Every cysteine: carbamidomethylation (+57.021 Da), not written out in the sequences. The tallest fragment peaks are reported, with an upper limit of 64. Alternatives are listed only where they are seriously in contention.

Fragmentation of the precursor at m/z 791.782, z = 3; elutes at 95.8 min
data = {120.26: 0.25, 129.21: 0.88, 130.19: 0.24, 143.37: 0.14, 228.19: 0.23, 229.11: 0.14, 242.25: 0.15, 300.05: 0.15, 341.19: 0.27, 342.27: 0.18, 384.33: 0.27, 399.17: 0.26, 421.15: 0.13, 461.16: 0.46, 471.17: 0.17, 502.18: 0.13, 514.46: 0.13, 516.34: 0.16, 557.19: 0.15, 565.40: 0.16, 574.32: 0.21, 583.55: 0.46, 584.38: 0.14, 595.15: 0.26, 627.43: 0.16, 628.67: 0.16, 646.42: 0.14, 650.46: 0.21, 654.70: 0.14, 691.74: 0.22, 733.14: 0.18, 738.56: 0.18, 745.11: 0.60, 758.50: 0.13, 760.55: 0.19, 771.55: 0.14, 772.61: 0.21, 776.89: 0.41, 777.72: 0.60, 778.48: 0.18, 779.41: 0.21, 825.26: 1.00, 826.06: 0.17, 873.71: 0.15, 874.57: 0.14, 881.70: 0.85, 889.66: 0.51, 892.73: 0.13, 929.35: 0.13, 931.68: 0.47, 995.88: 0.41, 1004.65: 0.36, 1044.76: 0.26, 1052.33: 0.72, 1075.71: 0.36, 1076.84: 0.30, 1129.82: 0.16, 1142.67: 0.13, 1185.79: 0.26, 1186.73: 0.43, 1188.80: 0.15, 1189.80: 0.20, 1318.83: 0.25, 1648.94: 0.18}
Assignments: 889.66 y8, 1004.65 y9, 1075.71 y10, 1188.80 y11, 595.15 y11^2, 733.14 y13^2, 776.89 y14^2, 1648.94 y15, 825.26 y15^2, 881.70 y16^2, 995.88 y18^2, 1052.33 y19^2, 384.33 b3, 1185.79 b10, 129.21 y1-18, 758.50 y7-18, 120.26 Imm-F, 1076.84 y10 isotope
Putative IDs:
#1 VK(carb)LEVLPSFELADLSDVSIKK - 0.65
#2 (carb)-VKLEVLPSFELADLSDVSIKK - 0.10
Observed mass: 2372.324 Da

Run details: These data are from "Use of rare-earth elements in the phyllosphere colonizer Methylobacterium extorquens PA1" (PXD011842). Organism(s): Methylorubrum extorquens PA1. Conditions of this sample: strain: PA1; material: bacterial cells. Peptides were generated by digestion with trypsin. How were the spectra acquired? On Orbitrap Fusion, using HCD. Fragment tolerance: 0.5 m/z.